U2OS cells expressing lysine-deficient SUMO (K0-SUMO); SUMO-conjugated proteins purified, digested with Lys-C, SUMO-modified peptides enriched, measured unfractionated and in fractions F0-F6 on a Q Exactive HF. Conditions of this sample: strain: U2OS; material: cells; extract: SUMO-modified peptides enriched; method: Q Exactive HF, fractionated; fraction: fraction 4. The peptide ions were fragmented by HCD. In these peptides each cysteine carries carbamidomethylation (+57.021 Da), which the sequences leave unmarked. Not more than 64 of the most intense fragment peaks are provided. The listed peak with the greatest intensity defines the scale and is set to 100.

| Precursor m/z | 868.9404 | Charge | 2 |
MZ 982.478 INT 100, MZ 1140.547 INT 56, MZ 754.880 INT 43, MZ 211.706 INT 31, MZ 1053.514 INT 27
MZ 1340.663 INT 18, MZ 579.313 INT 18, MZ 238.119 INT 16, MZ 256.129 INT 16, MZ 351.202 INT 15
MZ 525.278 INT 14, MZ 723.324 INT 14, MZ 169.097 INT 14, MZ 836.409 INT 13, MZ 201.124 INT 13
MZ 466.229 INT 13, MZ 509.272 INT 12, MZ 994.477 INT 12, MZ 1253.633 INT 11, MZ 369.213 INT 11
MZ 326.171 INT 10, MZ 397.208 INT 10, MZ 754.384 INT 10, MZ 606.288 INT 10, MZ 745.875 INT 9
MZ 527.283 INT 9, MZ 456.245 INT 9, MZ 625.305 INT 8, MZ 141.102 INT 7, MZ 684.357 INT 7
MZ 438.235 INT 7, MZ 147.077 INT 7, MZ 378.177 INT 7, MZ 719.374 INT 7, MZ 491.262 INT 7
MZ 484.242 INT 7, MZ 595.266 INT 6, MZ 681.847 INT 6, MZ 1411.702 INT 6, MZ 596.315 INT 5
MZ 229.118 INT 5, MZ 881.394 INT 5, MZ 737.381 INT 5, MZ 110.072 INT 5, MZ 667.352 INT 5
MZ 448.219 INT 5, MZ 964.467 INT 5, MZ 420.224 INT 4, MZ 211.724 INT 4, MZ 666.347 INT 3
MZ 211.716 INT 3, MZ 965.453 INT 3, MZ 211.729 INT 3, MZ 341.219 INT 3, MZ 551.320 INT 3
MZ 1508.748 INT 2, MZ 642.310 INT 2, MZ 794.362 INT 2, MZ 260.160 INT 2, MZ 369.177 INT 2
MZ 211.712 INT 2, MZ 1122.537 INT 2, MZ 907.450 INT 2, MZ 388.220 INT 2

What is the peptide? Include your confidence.
DLPASLSAPMSAAHQLQ
Conf.: high, 99%
Alternative assignments: none

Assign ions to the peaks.
| m/z | ion |
|---|---|
| 147.077 | y1+ |
| 260.160 | y2+ |
| 388.220 | y3+ |
| 525.278 | y4+ |
| 596.315 | y5+ |
| 667.352 | y6+ |
| 754.384 | y7+ |
| 982.478 | y9+ |
| 1053.514 | y10+ |
| 1140.547 | y11+ |
| 1253.633 | y12+ |
| 1340.663 | y13+ |
| 1411.702 | y14+ |
| 1508.748 | y15+ |
| 754.880 | y15++ |
| 229.118 | b2+ |
| 326.171 | b3+ |
| 397.208 | b4+ |
| 484.242 | b5+ |
| 684.357 | b7+ |
| 964.467 | y9-H2O+ |
| 965.453 | y9-NH3+ |
| 1122.537 | y11-H2O+ |
| 745.875 | y15-H2O++ |
| 466.229 | b5-H2O+ |
| 579.313 | b6-H2O+ |
| 666.347 | b7-H2O+ |
| 737.381 | b8-H2O+ |
| 201.124 | a2+ |
| 369.213 | a4+ |
| 456.245 | a5+ |
| 141.102 | int PA-CO |
| 169.097 | int PA |
| 238.119 | int PAS-H2O |
| 256.129 | int PAS |
| 527.283 | int PASLSA |
| 595.266 | int PMSAAH |
| 110.072 | imm(H) |

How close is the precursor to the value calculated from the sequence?
The m/z should be 868.9354 in theory, so the error is +5.7 ppm.

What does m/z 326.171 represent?
The peak at m/z 326.171 is assigned to b3+, which represents the first 3 residues (DLP), charge 1+.

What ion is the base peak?
The ion observed at m/z 982.478 is y9+. It represents the last 9 residues (PMSAAHQLQ), charge 1+.